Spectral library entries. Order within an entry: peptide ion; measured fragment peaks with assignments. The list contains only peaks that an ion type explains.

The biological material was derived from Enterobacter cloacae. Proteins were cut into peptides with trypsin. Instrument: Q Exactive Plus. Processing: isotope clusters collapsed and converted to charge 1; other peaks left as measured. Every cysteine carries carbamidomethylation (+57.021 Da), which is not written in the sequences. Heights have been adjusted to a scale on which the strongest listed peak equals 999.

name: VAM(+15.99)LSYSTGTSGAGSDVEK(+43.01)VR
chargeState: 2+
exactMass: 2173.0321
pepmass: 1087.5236
* 175.119   240 "y1"
* 219.081   231 "internal AM(+15.99)"
* 233.132   107 "internal M(+15.99)L-CO"
* 261.128   121 "internal M(+15.99)L"
* 274.188   92 "y2"
* 318.149   690 "b3"
* 332.162   248 "internal AM(+15.99)L"
* 431.234   105 "b4"
* 445.291   178 "y3"
* 454.267   61 "b5-CH4SO"
* 500.256   137 "b5-H2O"
* 518.266   228 "b5"
* 574.336   191 "y4"
* 617.331   105 "b6-CH4SO"
* 663.321   148 "b6-H2O"
* 673.407   222 "y5"
* 681.334   136 "b6"
* 788.428   76 "y6"
* 932.481   431 "y8"
* 1043.516   63 "y10-NH3"
* 1060.538   456 "y10"
* 1078.513   89 "p-H2O^2"
* 1130.544   64 "y11-NH3"
* 1147.573   597 "y11"
* 1248.629   297 "y12"
* 1288.619   273 "y13-NH3"
* 1305.641   783 "y13"
* 1388.691   57 "y14-H2O"
* 1389.668   151 "y14-NH3"
* 1406.689   544 "y14"
* 1475.718   82 "y15-H2O"
* 1476.696   454 "y15-NH3"
* 1493.721   999 "y15"
* 1639.765   160 "y16-NH3"
* 1656.789   341 "y16"
* 1726.786   137 "y17-NH3"
* 1856.895   62 "y18"
Confidence: good, 90%

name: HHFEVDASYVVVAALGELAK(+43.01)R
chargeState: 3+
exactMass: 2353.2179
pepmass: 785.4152
* 171.113   31 "internal VA"
* 175.119   160 "y1"
* 199.145   34 "internal VV"
* 242.151   30 "internal VAA"
* 270.181   30 "internal VVA"
* 275.126   45 "b2"
* 346.220   43 "y2"
* 417.259   56 "y3"
* 530.344   66 "y4"
* 659.386   81 "y5"
* 699.381   152 "y6-NH3"
* 716.407   510 "y6"
* 763.374   47 "b14^2"
* 812.470   45 "y7-NH3"
* 829.491   184 "y7"
* 836.375   72 "b7"
* 883.503   79 "y8-NH3"
* 900.536   169 "y8"
* 905.389   295 "b8-H2O"
* 923.401   186 "b8"
* 954.548   51 "y9-NH3"
* 971.568   160 "y9"
* 1053.610   34 "y10-NH3"
* 1068.455   518 "b9-H2O"
* 1086.465   514 "b9"
* 1157.537   54 "a10"
* 1185.535   999 "b10"
* 1284.602   805 "b11"
* 1383.674   318 "b12"
* 1454.705   214 "b13"
Confidence: good, 90%